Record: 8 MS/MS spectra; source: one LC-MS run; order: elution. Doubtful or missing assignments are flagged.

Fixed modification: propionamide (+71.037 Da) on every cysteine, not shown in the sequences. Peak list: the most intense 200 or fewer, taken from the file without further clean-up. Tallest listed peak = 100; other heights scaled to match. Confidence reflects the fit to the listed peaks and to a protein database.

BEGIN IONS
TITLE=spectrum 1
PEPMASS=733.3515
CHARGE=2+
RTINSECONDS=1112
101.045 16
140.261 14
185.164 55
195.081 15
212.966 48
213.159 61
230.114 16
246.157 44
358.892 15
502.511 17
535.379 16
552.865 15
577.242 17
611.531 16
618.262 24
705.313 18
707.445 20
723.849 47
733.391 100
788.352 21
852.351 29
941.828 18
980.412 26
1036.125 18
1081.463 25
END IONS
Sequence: VLATTQM(+15.99)QS(+27.99)TDAR (likely, 70%); or VLATTQM(+15.99)QST(+27.99)DAR (long shot, 15%)
Explained peaks (first sequence): 185.164 [a_2]; 213.159 [b_2]; 230.114 [internal TQ]; 246.157 [y_2]; 618.262 [y_11-H2O++]; 705.313 [y_6]; 788.352 [y_7-CH4SO]; 852.351 [y_7]; 980.412 [y_8]; 1081.463 [y_9]

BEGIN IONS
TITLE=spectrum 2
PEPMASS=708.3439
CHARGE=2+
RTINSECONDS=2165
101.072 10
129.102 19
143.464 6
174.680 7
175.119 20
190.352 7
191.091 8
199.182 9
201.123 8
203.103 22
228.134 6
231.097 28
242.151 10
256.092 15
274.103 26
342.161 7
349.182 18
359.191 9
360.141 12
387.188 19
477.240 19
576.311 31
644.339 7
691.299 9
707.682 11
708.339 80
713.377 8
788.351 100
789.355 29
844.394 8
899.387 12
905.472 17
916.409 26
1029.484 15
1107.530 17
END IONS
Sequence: ASDLLQPAGDDSAR (very likely, 90%)
Explained peaks: 101.072 [Imm-Q]; 175.119 [y_1]; 242.151 [internal LQ]; 256.092 [b_3-H2O]; 274.103 [b_3]; 359.191 [a_4]; 387.188 [b_4]; 691.299 [y_7]; 708.339 [precursor++]; 788.351 [y_8]; 789.355 [y_8 isotope]; 899.387 [y_9-NH3]; 916.409 [y_9]; 1029.484 [y_10]

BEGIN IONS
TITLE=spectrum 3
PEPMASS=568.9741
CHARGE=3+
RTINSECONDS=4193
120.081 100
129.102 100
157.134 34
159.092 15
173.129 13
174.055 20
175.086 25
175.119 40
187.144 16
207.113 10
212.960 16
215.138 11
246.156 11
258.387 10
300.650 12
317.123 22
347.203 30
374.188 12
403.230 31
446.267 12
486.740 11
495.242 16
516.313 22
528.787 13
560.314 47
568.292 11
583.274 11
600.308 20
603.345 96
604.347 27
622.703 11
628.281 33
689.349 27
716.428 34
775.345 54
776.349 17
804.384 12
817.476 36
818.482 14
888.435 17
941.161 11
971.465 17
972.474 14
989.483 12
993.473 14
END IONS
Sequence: AAHGYGAFLTLSILDR (near certain, 99%)
Explained peaks: 120.081 [Imm-F]; 175.119 [y_1]; 187.144 [internal LT-CO]; 215.138 [internal LT]; 403.230 [y_3]; 495.242 [b_10++]; 516.313 [y_4]; 603.345 [y_5]; 604.347 [y_5 isotope]; 628.281 [b_7]; 716.428 [y_6]; 775.345 [b_8]; 776.349 [b_8 isotope]; 817.476 [y_7]; 818.482 [y_7 isotope]; 888.435 [b_9]; 971.465 [b_10-H2O]; 972.474 [b_10-H2O isotope]; 989.483 [b_10]

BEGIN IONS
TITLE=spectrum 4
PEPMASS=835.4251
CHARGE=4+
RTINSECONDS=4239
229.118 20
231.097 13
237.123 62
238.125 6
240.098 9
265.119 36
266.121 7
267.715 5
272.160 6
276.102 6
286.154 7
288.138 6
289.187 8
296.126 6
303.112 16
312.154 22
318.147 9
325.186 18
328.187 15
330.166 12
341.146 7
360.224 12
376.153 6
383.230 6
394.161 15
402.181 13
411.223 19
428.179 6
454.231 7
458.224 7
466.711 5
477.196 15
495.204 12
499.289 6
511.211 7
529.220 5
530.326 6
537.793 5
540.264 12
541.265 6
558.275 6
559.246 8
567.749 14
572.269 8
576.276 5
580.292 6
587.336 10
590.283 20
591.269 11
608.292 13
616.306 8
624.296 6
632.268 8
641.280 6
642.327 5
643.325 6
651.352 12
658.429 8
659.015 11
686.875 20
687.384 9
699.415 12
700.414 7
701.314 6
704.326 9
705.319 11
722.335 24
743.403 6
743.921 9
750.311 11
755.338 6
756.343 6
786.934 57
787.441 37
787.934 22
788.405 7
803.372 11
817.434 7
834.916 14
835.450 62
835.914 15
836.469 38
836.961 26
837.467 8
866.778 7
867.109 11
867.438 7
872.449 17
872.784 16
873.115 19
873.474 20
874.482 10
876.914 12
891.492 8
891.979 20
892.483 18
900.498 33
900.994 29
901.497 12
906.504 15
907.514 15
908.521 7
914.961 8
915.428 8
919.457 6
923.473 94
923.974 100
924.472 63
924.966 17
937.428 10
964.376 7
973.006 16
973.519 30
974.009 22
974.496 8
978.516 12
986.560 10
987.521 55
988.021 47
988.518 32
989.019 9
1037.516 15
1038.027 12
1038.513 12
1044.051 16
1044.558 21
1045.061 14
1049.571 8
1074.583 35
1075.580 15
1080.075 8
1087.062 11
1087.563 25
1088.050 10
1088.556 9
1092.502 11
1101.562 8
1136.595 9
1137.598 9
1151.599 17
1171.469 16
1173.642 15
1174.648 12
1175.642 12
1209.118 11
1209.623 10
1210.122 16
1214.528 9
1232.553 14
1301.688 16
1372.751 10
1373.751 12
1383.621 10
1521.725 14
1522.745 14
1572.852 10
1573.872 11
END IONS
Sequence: TYETINPTDGSALCQVSLAQVSDVDKAVAAAK via the M+2 peak (near certain, 99%)
Explained peaks: 231.097 [internal ET]; 237.123 [a_2]; 238.125 [a_2 isotope]; 265.119 [b_2]; 266.121 [b_2 isotope]; 272.160 [y_3-NH3]; 288.138 [internal LC]; 289.187 [y_3]; 303.112 [internal CQ]; 325.186 [internal INP]; 360.224 [y_4]; 376.153 [b_3-H2O]; 394.161 [b_3]; 402.181 [internal CQV]; 428.179 [internal NPTD]; 458.224 [internal ETIN]; 477.196 [b_4-H2O]; 495.204 [b_4]; 530.326 [y_6]; 537.793 [y_11++]; 587.336 [y_12++]; 590.283 [b_5-H2O]; 608.292 [b_5]; 651.352 [y_13++]; 658.429 [y_7]; 686.875 [y_14++]; 704.326 [b_6-H2O]; 705.319 [b_6-NH3]; 722.335 [b_6]; 743.403 [y_15++]; 786.934 [y_16++]; 787.441 [y_16++ isotope]; 834.916 [precursor++++]; 872.449 [y_26+++]; 872.784 [y_26+++ isotope]; 873.115 [y_26+++ 2nd isotope]; 891.492 [y_18-H2O++]; 891.979 [y_18-NH3++]; 892.483 [y_18-NH3++ isotope]; 900.498 [y_18++]; 900.994 [y_18++ isotope]; 901.497 [y_18++ 2nd isotope]; 978.516 [y_19-H2O++]; 987.521 [y_19++]; 988.021 [y_19++ isotope]; 988.518 [y_19++ 2nd isotope]; 989.019 [y_19++ 3rd isotope]; 1044.051 [y_20++]; 1044.558 [y_20++ isotope]; 1045.061 [y_20++ 2nd isotope]; 1074.583 [y_11]; 1075.580 [y_11 isotope]; 1092.502 [b_10]; 1151.599 [y_23++]; 1173.642 [y_12]; 1174.648 [y_12 isotope]; 1175.642 [y_12 2nd isotope]; 1209.118 [y_24++]; 1209.623 [y_24++ isotope]; 1210.122 [y_24++ 2nd isotope]; 1232.553 [b_12-H2O]; 1301.688 [y_13]; 1372.751 [y_14]; 1373.751 [y_14 isotope]; 1572.852 [y_16]

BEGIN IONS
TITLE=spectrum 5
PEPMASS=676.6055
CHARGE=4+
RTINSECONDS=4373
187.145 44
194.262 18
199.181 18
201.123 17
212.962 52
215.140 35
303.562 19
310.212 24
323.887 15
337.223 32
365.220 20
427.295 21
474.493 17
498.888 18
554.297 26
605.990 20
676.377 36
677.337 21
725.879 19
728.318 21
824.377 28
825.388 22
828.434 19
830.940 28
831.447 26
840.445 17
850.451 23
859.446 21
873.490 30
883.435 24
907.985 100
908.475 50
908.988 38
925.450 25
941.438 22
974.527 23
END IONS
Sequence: LTLVCESAPGPITM(+15.99)DLTGDLEALKK via the M+1 peak (very likely, 90%)
Explained peaks: 187.145 [a_2]; 215.140 [b_2]; 310.212 [b_3-H2O]; 365.220 [internal PGPI]; 427.295 [b_4]; 554.297 [y_15+++]; 725.879 [y_13++]; 830.940 [y_15++]; 831.447 [y_15++ isotope]; 850.451 [y_16-H2O++]; 859.446 [y_16++]; 873.490 [y_8]; 907.985 [y_17++]

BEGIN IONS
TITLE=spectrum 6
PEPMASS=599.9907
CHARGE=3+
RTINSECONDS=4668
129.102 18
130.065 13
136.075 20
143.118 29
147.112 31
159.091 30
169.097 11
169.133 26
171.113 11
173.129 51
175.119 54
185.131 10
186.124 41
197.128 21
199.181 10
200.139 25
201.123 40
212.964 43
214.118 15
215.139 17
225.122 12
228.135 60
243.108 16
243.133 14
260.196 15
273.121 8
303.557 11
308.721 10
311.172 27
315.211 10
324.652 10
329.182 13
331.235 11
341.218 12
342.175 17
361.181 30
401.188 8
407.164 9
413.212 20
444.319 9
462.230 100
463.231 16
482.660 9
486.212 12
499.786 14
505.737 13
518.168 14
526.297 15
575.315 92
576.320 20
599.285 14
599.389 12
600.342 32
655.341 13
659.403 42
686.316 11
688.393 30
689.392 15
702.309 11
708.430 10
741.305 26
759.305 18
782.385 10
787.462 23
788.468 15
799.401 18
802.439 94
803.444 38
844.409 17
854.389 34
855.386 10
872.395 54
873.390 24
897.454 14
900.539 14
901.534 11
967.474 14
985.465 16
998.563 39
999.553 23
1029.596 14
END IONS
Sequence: SLINQGWPVNLITADR via the M+1 peak (likely, 75%); or SLIN(+0.98)QGWPVNLITADR (long shot, 15%); or SLINQ(+0.98)GWPVNLITADR (long shot, 5%)
Explained peaks (first sequence): 159.091 [Imm-W]; 173.129 [a_2]; 175.119 [y_1]; 201.123 [b_2]; 273.121 [y_2-NH3]; 311.172 [internal PVN]; 341.218 [internal LIN]; 361.181 [y_3]; 413.212 [internal INQG]; 462.230 [y_4]; 463.231 [y_4 isotope]; 486.212 [internal NQGW]; 499.786 [y_9++]; 575.315 [y_5]; 576.320 [y_5 isotope]; 688.393 [y_6]; 689.392 [y_6 isotope]; 782.385 [b_7-NH3]; 799.401 [b_7]; 802.439 [y_7]; 803.444 [y_7 isotope]; 998.563 [y_9]

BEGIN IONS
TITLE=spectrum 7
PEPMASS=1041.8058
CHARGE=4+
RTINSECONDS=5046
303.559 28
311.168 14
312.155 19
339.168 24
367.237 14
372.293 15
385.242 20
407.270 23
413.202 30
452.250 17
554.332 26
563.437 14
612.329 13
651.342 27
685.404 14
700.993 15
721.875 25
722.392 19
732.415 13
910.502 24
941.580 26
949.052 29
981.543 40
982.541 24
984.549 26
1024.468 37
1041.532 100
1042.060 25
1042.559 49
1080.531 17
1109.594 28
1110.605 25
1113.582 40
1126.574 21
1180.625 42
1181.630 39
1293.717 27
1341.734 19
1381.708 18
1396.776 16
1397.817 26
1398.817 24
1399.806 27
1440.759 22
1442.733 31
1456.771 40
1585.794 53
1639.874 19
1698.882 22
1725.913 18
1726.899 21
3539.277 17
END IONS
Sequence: ETVLSALNREPTVDISPDTVGTLSLIM(+15.99)LAQAQEVFFLK via the M+2 peak (very likely, 90%)
Explained peaks: 312.155 [b_3-H2O]; 385.242 [internal LSAL]; 407.270 [y_3]; 413.202 [internal PTVD]; 554.332 [y_4]; 910.502 [y_7]; 981.543 [y_8]; 982.541 [y_8 isotope]; 984.549 [b_9]; 1109.594 [y_9]; 1110.605 [y_9 isotope]; 1113.582 [b_10]; 1180.625 [y_10]; 1181.630 [y_10 isotope]; 1293.717 [y_11]; 1440.759 [y_12]; 1725.913 [b_16]

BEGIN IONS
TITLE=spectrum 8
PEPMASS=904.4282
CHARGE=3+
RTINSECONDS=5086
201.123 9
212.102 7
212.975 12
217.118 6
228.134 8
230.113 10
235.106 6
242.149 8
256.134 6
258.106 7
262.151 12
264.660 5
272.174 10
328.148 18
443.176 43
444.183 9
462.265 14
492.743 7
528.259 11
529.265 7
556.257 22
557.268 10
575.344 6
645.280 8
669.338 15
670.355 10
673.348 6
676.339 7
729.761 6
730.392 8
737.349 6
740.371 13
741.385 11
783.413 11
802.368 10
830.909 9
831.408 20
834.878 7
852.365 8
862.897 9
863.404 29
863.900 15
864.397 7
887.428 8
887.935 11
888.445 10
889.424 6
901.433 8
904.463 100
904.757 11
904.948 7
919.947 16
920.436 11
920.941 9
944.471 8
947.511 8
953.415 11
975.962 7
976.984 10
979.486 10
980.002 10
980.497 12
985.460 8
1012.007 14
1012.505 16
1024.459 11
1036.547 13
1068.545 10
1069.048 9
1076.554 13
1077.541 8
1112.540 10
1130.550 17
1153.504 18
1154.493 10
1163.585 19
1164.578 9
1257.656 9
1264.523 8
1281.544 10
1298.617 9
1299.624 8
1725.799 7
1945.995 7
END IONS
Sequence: QPNSLDFVTQWLQEATDDLM(+15.99)SQK via the M+1 peak (very likely, 90%)
Explained peaks: 673.348 [y_6-CH4SO]; 737.349 [y_6]; 802.368 [b_7]; 852.365 [y_7]; 889.424 [y_8-CH4SO]; 901.433 [b_8]; 953.415 [y_8]; 985.460 [b_9-NH3]; 1024.459 [y_9]; 1112.540 [b_10-H2O]; 1130.550 [b_10]; 1153.504 [y_10]; 1264.523 [y_11-NH3]; 1281.544 [y_11]; 1298.617 [b_11-H2O]; 1299.624 [b_11-H2O isotope]

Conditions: The sample comes from Bos taurus. The study asks why Holstein dairy cows with high milk urea concentrations have lower renal clearance of urea, uric acid and creatinine. It compares renal clearance and the kidney cortex and medulla proteome of 9 high-milk-urea cows with 9 low-milk-urea cows kept on the same diet. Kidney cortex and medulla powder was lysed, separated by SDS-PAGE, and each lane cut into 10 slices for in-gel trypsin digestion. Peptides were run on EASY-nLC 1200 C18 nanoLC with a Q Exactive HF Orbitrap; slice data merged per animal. The sample: strain: German Holstein; material: kidney cortex and medulla; medium: total mixed ration, 15% crude protein. Protein cleavage by trypsin. The experiment used Q Exactive HF as its mass spectrometer.